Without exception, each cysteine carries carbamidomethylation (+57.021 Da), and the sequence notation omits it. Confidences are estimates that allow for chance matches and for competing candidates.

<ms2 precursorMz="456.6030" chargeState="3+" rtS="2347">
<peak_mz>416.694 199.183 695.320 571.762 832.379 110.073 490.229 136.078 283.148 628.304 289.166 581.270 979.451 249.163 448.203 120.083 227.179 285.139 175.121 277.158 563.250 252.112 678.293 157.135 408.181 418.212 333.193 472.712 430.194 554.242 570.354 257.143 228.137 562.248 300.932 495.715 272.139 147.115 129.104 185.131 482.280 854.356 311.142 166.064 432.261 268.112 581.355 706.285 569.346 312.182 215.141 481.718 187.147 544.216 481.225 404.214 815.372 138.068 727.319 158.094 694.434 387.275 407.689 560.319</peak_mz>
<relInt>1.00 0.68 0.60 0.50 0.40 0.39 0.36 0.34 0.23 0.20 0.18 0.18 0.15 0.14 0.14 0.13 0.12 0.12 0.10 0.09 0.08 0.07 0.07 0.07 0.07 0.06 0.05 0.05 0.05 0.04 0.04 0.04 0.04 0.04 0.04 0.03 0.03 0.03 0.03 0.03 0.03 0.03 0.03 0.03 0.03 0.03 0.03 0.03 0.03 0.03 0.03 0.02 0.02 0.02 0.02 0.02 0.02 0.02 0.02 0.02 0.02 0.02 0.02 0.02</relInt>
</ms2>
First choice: DRPLVLNQVSAR (high, 90%)
Modified residues: none | Chemical formula: C58H102N20O18 | Theoretical neutral mass: 1366.7681 Da | Intensity explained: 4% | Cleavages seen: 8 of 11 | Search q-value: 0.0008 | Taxon: Carnobacterium maltaromaticum | Measured neutral mass: 1366.787 Da | Order taken from the database: D1-R2, P3-L4, S10-A11
Ions assigned:
158.09 → y1-NH3
175.12 → y1
272.14 → b2
333.19 → y3
432.26 → y4
482.28 → b4
560.32 → y5
581.36 → b5
694.43 → b6
Probably co-isolated: IIYFHNYENR/3 at m/z 456.90, with b2 227.18, y2 289.17, y3 418.21, y5 695.32, y6 832.38, y7 979.45

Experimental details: The sample: material: bacterial cells; medium: meat simulation medium; time: exponential growth phase. Cleaved with trypsin. Note that the data were acquired on Q Exactive HF-X with HCD fragmentation.